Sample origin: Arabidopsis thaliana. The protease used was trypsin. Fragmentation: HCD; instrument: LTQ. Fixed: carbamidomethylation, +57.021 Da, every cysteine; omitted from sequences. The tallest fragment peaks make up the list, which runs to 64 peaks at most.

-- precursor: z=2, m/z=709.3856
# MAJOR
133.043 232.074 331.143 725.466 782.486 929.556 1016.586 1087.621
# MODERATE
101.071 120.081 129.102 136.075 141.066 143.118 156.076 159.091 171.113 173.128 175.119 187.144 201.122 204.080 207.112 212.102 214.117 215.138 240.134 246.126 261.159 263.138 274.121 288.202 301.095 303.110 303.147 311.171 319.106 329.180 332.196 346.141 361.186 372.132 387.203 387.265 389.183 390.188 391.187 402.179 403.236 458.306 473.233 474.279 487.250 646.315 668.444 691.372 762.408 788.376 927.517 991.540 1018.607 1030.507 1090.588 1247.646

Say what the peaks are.
y1+ +R at 175.119 | y2+ +I at 288.202 | y3+ +V at 387.265 | y4+ +A at 458.306 | y6+ +PI at 668.444 | y7+ +G at 725.466 | y8+ +G at 782.486 | y9+ +F at 929.556 | y10+ +S at 1016.586 | y11+ +A at 1087.621 | y12+ +C at 1247.646 | b2+ +VA at 171.113 | b3+ +C at 331.143 | b4+ +A at 402.179 | a2+ at 143.118 | a3+ at 303.147 | AC-CO internal at 204.080 | GGP internal at 212.102 | AC internal at 232.074 | CAS-H2O internal at 301.095 | ACA internal at 303.110 | CAS internal at 319.106 | imm(F) at 120.081 | imm(C(cam)) at 133.043

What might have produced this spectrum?
- VACASFGGPIAVIR, 0.99

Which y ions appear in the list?
y1, y2, y3, y4, y6, y7, y8, y9, y10, y11 and y12.

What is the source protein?
Protein VACUOLELESS1 (VCL1, Q93VQ0), residues 38 to 51 (not unique: other genes encoding it, 2).

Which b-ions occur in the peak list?
b2, b3 and b4.